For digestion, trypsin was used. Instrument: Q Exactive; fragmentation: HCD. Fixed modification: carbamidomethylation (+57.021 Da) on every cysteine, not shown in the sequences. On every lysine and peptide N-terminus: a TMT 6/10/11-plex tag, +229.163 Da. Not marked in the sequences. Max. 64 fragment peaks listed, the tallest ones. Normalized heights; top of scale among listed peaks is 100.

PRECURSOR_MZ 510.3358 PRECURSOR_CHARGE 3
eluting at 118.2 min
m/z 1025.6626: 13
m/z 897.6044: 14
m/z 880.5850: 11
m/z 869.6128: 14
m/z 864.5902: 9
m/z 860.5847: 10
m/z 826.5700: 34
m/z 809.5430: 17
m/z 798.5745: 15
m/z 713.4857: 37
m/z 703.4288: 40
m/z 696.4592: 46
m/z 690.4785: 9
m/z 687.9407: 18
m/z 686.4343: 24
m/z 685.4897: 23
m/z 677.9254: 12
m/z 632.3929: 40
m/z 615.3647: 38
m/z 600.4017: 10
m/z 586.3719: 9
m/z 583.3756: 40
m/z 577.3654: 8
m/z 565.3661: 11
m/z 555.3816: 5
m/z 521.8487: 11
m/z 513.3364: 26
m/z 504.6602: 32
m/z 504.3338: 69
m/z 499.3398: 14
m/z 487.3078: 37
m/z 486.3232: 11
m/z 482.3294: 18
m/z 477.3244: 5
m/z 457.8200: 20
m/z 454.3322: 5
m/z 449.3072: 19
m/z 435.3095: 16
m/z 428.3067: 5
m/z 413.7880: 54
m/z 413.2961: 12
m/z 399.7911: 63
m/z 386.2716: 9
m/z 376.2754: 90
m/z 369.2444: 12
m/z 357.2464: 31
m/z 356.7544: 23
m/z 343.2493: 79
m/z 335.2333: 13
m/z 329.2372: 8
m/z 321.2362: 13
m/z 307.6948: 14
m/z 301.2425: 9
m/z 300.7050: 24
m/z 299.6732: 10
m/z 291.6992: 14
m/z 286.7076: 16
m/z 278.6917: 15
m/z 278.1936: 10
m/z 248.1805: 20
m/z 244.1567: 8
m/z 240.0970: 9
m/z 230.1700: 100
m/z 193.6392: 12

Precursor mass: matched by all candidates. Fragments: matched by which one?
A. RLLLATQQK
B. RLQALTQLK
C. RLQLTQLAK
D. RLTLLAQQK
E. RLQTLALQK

D
The counts of b and y ions that match are 10 for A, 4 for B, 4 for C, 17 for D and 7 for E.

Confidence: high
Annotation: b1++ 193.6392 | whole tag 230.1700 | y2-NH3++ 244.1567 | b3-H2O++ 291.6992 | b3++ 300.7050 | b4++ 357.2464 | y1 376.2754 | b1 386.2716 | b5++ 413.7880 | b6++ 449.3072 | b2-NH3 482.3294 | y2-H2O 486.3232 | y2-NH3 487.3078 | y2 504.3338 | prec-NH3+++ 504.6602 | b7++ 513.3364 | b8++ 577.3654 | b3-NH3 583.3756 | b3 600.4017 | y3-NH3 615.3647 | y3 632.3929 | a4 685.4897 | b4-NH3 696.4592 | y4 703.4288 | b4 713.4857 | a5 798.5745 | b5-NH3 809.5430 | b5 826.5700 | a6 869.6128 | b6-NH3 880.5850 | b6 897.6044 | b7 1025.6626